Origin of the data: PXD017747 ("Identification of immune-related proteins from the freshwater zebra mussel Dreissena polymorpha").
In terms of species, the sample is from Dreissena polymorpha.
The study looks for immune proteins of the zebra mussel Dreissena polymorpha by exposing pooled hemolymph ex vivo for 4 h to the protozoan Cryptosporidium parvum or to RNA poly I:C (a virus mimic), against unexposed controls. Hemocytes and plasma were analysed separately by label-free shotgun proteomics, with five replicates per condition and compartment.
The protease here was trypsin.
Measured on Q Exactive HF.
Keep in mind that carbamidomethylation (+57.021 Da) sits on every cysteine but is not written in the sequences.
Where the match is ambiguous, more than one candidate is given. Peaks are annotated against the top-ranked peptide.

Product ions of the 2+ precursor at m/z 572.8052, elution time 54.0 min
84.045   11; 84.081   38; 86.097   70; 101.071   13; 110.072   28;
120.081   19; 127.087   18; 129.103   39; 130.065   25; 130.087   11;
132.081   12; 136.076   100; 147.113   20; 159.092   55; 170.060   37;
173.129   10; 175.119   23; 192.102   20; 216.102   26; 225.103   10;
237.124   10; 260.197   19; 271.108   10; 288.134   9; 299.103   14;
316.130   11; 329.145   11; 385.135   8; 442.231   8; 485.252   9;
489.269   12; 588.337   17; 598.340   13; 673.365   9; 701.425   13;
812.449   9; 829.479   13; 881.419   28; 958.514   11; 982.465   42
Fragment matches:
84.045  immonium E-H2O
84.081  immonium K-NH3
86.097  immonium L/I
101.071  immonium Q
129.103  y1-H2O
130.087  y1-NH3
147.113  y1
159.092  immonium W
260.197  y2
288.134  a2
316.130  b2
329.145  internal VND
442.231  internal IVND
489.269  y4
588.337  y5
701.425  y6
812.449  y7-NH3
829.479  y7
958.514  y8
Top hit: WEQIVNDIK
P(correct): 0.99
Theoretical neutral mass: 1143.5924 Da
Precursor mass error: +3.0 ppm
Bond coverage: 7 of 8
Neutral mass: 1143.596 Da
Stretches of unproven order: N6-D7